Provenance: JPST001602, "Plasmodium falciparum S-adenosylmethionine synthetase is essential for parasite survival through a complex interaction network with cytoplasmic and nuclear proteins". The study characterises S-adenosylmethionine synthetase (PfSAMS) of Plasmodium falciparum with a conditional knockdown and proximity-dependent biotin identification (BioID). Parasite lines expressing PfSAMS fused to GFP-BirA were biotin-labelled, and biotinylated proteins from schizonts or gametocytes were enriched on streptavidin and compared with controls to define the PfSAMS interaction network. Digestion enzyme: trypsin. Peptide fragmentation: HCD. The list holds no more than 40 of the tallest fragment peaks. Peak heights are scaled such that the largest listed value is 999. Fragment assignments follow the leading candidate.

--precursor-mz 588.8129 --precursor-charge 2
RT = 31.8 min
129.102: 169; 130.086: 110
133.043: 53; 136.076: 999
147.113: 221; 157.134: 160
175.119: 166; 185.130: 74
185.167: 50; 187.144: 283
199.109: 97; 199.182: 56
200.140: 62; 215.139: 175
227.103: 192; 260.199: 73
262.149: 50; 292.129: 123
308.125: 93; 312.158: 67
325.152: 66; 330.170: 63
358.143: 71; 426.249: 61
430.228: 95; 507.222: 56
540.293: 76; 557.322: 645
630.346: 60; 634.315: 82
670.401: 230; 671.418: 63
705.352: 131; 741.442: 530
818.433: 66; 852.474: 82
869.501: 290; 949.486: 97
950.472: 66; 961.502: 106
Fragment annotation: 175.119 -> y1; 557.322 -> y4; 670.401 -> y5; 741.442 -> y6; 869.501 -> y7; 308.125 -> b3; 507.222 -> b5; 540.293 -> y4-NH3; 852.474 -> y7-NH3; 157.134 -> internal-AL-CO; 185.130 -> internal-AL; 292.129 -> internal-YQ; 136.076 -> immonium Y
What it could be:
1) SGYQALPWVR	0.99
Modified residues: none; Elemental formula: C55H81N15O14; Calculated monoisotopic mass: 1175.6087 Da; Bonds covered: 5 of 9; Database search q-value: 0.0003; Precursor neutral mass: 1175.611 Da; Order not fixed by the main ion series: S1-Y3, P7-V9